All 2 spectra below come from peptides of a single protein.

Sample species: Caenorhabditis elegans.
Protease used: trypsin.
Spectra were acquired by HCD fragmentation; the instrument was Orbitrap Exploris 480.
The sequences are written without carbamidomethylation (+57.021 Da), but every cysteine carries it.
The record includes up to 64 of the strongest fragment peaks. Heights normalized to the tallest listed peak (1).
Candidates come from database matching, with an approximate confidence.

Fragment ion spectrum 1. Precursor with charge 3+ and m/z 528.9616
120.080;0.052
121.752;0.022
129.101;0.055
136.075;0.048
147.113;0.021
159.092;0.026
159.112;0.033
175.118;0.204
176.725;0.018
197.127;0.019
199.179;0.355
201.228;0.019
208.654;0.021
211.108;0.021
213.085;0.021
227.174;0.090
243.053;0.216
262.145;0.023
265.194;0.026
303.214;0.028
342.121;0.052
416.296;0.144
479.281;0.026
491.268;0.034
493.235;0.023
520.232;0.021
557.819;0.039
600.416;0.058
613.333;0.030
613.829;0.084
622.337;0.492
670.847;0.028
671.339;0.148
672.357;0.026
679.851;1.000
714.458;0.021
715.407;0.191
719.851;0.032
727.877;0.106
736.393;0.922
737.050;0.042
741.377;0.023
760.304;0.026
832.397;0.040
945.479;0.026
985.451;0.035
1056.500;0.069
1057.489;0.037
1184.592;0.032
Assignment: ILDERDENAILKR (99%)
Labelled peaks:
y1	175.12
a2	199.18
y3(2+)	208.65
b2	227.17
y4(2+)	265.19
y2	303.21
y3	416.30
y12(3+)	491.27
b8(2+)	493.24
b9-17(2+)	520.23
y9(2+)	557.82
y5	600.42
y10-18(2+)	613.33
y10-17(2+)	613.83
y10(2+)	622.34
y11-18(2+)	670.85
y11-17(2+)	671.34
y11(2+)	679.85
y6	714.46
y12-17(2+)	727.88
y12(2+)	736.39
b8	985.45
b9	1056.50

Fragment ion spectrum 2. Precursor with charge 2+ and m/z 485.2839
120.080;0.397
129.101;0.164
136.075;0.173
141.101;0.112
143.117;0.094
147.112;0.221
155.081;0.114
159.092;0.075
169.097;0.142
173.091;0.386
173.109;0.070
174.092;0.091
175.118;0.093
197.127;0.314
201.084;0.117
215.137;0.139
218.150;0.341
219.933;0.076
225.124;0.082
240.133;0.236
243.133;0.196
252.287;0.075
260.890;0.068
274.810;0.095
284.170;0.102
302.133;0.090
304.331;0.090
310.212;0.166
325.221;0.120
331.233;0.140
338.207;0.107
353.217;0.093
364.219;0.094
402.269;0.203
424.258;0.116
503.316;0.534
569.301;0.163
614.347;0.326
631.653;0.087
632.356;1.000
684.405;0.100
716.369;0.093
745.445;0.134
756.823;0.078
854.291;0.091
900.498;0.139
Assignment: (pyro)-QLIETALAK (99%)
Labelled peaks:
y1-18	129.10
y1	147.11
internal TA-18	155.08
internal TA	173.09
a2	197.13
internal IE-28	215.14
y2	218.15
b2	225.12
internal IE	243.13
internal ETA	302.13
a3	310.21
y3	331.23
b3	338.21
y7-18(2+)	364.22
y4	402.27
y5	503.32
y6-18	614.35
y6	632.36
y7	745.45

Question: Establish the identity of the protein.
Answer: COP9 signalosome complex subunit 1 (csn-1, Q9GS00).

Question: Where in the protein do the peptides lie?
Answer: QLIETALAK (309-317), ILDERDENAILKR (495-507).

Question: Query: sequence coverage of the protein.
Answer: Residue count: 22 covered of 601 total (4%).